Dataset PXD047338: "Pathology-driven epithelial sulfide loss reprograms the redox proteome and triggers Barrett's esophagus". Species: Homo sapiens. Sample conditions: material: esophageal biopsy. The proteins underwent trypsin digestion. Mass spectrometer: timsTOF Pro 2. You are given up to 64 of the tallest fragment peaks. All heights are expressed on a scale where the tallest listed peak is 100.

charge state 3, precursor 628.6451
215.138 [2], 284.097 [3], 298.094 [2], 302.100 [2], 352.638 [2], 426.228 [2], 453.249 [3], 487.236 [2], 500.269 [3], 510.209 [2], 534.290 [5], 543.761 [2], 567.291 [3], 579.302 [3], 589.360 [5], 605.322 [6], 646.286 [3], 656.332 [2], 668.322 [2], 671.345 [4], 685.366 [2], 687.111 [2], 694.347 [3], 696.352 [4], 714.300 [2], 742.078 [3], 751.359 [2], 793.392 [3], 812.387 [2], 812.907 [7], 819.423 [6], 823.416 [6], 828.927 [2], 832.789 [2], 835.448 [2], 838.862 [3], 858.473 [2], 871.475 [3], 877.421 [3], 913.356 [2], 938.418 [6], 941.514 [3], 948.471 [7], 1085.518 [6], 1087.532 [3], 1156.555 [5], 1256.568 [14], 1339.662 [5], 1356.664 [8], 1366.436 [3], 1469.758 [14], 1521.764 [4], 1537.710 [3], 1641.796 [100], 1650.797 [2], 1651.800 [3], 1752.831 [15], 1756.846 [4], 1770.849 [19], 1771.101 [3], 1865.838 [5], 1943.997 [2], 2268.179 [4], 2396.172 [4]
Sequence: LEGDLSLAHEDVAGKDSK, confident, 99%
Mods: none
Precursor mass error: -7.3 ppm
Intensity explained: 60%
Bonds covered: 11 of 17
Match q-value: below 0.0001
Organism: Homo sapiens
Neutral mass: 1882.913 Da
Peaks accounted for: 534.290: y5; 605.322: y6; 819.423: y8; 948.471: y9; 1085.518: y10; 1156.555: y11; 1356.664: y13; 1469.758: y14; 1641.796: y16; 1770.849: y17; 1650.797: b16; 1339.662: y13-NH3; 812.387: y16-H2O^2+; 812.907: y16-NH3^2+; 1752.831: y17-H2O; 877.421: y17-NH3^2+; 215.138: a2; 302.100: internal-EGD; 1651.800: b16 isotope